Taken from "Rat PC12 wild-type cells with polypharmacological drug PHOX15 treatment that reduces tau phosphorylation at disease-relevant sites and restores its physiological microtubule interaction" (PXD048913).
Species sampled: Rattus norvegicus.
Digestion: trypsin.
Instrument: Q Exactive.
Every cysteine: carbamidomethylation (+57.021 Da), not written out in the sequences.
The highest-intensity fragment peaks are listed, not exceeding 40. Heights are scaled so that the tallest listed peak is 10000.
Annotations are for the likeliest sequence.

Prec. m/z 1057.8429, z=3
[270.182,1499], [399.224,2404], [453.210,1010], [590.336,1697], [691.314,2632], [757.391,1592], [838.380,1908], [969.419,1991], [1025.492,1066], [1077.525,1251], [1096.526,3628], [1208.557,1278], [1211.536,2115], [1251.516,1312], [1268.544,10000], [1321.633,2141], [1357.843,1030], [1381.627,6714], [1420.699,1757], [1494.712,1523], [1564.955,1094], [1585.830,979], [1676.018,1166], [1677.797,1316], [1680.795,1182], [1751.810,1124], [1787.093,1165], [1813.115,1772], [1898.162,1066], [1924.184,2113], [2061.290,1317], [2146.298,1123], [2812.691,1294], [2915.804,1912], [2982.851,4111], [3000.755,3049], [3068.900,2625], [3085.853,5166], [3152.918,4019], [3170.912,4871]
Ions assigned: 453.210 -> y3+, 691.314 -> y5+, 838.380 -> y6+, 969.419 -> y7+, 1211.536 -> y9+, 1268.544 -> y10+, 1381.627 -> y11+, 1494.712 -> y12+, 1680.795 -> y14+, 1751.810 -> y15+, 270.182 -> b2+, 399.224 -> b3+, 757.391 -> b6+, 1025.492 -> b8+, 1096.526 -> b9+, 1321.633 -> b11+, 1420.699 -> b12+, 1677.797 -> b15+, 1251.516 -> y10-NH3+
Candidate sequences:
1) [+43.0058]-LLEMNLMHAPQVADAILGNQMFTHYDR [80%]
Neutral mass: 3170.507 Da